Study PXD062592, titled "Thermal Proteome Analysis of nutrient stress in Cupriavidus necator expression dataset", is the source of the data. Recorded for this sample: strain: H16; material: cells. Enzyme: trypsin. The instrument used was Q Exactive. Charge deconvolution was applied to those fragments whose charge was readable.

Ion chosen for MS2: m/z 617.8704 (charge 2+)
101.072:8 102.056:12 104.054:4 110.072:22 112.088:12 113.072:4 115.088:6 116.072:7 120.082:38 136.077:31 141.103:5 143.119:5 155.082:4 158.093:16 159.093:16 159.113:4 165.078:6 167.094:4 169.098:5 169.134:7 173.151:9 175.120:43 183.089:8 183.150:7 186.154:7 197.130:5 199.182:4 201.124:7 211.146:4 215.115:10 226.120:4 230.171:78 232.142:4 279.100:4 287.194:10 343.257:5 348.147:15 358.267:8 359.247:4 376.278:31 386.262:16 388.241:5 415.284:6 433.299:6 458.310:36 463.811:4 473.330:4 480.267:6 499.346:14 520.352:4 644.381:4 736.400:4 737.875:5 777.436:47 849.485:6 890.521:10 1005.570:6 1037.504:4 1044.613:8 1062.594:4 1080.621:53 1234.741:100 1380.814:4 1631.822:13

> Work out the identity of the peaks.
| m/z | ion |
|---|---|
| 112.088 | imm. R-NH3 |
| 136.077 | imm. Y |
| 158.093 | y1-NH3 |
| 175.120 | y1 |
| 215.115 | y2-NH3 |
| 230.171 | whole tag |
| 232.142 | y2 |
| 287.194 | b1 |
| 358.267 | a2 |
| 386.262 | b2 |
| 458.310 | y4 |
| 499.346 | b3 |
| 736.400 | y6 |
| 777.436 | b5 |
| 849.485 | y7 |
| 890.521 | b6 |
| 1234.741 | prec |

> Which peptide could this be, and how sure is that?
1. (+229.16)-GVLYDLLGR: firm, 99%